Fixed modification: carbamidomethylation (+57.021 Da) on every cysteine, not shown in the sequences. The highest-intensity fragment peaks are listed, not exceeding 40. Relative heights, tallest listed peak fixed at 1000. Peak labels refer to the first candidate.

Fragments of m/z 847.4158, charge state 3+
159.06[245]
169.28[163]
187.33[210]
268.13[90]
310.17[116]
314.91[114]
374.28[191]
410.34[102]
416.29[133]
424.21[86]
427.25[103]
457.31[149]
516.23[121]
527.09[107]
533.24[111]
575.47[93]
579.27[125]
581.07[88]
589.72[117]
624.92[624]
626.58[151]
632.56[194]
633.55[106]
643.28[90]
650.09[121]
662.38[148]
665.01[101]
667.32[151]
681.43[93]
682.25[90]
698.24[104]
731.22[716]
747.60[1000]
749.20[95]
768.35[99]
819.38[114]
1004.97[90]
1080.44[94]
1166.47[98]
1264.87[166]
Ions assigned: 747.60: y7, 731.22: y14^2, 159.06: W immonium, 374.28: y7^2, 1264.87: y12, 662.38: b5-18, 416.29: y4, 579.27: y5, 516.23: b4-17, 533.24: b4, 1080.44: b8, 1004.97: y18^2
Sequences that fit: {"QKEFFDVWPVLM(+15.99)GEAPAYSGPR": "high"}
Mods: oxidation on M12
Chemical formula: C118H170N28O33S
Precursor mass error: +2.0 ppm
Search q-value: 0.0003

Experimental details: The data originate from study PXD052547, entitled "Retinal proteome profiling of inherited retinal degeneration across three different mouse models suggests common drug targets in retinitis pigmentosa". The biological material was derived from Mus musculus. Sample conditions: material: retina; genotype: RhoP23H/WT heterozygous; health: retinitis pigmentosa model (autosomal dominant). Proteins were cut into peptides with trypsin. Mass spectrometer: Orbitrap Fusion Lumos. Fragmentation method: HCD. Fragment masses are of low resolution, good to about 0.5 m/z.